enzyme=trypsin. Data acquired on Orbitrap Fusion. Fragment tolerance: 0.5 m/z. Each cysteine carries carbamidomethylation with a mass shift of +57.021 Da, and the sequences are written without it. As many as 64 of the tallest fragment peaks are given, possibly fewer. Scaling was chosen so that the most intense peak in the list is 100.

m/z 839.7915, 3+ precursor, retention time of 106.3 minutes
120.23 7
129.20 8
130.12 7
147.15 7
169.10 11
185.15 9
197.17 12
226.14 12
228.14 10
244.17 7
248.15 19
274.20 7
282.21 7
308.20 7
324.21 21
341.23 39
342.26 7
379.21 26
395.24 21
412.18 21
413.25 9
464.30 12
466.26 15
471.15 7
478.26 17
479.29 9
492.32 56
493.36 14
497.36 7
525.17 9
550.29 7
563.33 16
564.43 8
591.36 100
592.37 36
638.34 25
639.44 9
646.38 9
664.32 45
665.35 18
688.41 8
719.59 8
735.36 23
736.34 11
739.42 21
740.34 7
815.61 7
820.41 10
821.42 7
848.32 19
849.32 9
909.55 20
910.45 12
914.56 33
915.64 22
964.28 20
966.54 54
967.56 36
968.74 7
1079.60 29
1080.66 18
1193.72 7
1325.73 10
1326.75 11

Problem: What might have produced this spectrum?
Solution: VPPLALPPEPQDAILGGLTGDAFTK
Chance of being right: 99%
Could also be: none in contention

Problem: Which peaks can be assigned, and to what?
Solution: 591.36: b6; 966.54: y10; 592.37: b6 iso1; 967.56: y10 iso1; 914.56: b9; 1079.60: y11; 638.34: y6; 395.24: y3; 739.42: y7; 909.55: y9; 964.28: y19²⁺; 248.15: y2; 1080.66: y11 iso1; 478.26: b5; 563.33: y5-H2O; 466.26: y4; 910.45: y9 iso1; 197.17: b2; 169.10: a2; 1325.73: b13; 639.44: y6 iso1; 129.20: y1-H2O; 688.41: b7; 564.43: y5-H2O iso1; 147.15: y1; 120.23: immonium F; 740.34: y7 iso1

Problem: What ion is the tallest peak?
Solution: The ion b6 gives the peak at m/z 591.36; it corresponds to the first 6 residues (VPPLAL), charge 1+.